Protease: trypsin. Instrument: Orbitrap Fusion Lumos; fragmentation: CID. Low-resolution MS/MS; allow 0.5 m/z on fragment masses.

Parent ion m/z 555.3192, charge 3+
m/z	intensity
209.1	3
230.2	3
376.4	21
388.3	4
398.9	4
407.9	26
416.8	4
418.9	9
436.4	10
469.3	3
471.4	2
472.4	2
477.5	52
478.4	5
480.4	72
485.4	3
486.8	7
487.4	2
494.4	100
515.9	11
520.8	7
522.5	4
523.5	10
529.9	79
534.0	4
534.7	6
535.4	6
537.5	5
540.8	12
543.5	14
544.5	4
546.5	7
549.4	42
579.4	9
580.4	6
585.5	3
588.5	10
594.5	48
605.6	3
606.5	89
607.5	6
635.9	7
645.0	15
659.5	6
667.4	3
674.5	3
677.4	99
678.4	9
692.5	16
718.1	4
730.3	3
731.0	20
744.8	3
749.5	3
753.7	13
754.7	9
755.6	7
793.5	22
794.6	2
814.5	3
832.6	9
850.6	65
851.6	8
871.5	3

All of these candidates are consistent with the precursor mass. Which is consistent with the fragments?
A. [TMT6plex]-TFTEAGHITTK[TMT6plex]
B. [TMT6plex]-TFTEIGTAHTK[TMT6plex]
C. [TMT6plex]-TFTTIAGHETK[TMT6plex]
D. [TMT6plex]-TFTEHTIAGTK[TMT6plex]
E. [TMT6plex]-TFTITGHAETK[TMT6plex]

Option E. b and y ions with a match: 9 for A, 8 for B, 13 for C, 12 for D and 19 for E.

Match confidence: confident
Matched peaks: y1 at 376.4, y5++ at 407.9, y6++ at 436.4, y2 at 477.5, b7++ at 494.4, b8++ at 529.9, y8++ at 543.5, parent-H2O+++ at 549.4, b3 at 579.4, y3-H2O at 588.5, y3 at 606.5, y3 13C at 607.5, b10++ at 645.0, y4-H2O at 659.5, y10++ at 667.4, b4-H2O at 674.5, y4 at 677.4, y4 13C at 678.4, b4 at 692.5, b5 at 793.5, b5 13C at 794.6, y5 at 814.5, b6-H2O at 832.6, b6 at 850.6, b6 13C at 851.6, y6 at 871.5